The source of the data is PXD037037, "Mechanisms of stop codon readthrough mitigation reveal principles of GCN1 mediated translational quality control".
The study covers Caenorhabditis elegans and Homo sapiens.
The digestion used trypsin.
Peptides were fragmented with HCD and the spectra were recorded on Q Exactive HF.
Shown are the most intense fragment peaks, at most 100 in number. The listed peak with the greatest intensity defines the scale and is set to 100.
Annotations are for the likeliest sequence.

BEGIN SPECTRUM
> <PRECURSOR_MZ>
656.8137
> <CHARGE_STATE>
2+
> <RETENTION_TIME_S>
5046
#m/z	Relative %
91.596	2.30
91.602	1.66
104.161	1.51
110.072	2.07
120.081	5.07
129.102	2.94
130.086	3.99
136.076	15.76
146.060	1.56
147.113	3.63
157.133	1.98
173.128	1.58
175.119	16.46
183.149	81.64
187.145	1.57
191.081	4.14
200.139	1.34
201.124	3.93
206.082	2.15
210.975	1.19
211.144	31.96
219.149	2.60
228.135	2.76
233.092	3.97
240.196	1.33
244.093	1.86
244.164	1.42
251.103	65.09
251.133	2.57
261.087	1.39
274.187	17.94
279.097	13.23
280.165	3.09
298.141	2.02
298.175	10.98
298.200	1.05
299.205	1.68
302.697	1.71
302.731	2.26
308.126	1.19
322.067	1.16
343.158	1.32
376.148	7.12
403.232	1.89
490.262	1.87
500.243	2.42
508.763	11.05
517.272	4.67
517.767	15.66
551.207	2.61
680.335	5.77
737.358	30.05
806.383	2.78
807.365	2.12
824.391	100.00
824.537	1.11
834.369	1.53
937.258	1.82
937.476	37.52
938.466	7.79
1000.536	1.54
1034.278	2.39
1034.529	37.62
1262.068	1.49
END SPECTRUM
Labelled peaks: {"824.39": "y7", "183.15": "int. PL-CO", "251.10": "a2", "1034.53": "y9", "937.48": "y8", "211.14": "int. PL", "737.36": "y6", "274.19": "y2", "175.12": "y1", "136.08": "imm(Y)", "517.77": "y9++", "279.10": "b2", "508.76": "y9-H2O++", "298.18": "int. PLS", "376.15": "b3", "680.34": "y5", "517.27": "y4", "201.12": "int. LS", "280.17": "int. PLS-H2O", "806.38": "y7-H2O", "500.24": "y4-NH3", "807.37": "y7-NH3", "403.23": "y3", "244.09": "int. NE", "173.13": "int. LS-CO", "261.09": "b2-H2O", "308.13": "int. SGY"}
Shortlist: {"DYPLSGYNEVR": "99%"}
Cleavages seen: 9 of 10 | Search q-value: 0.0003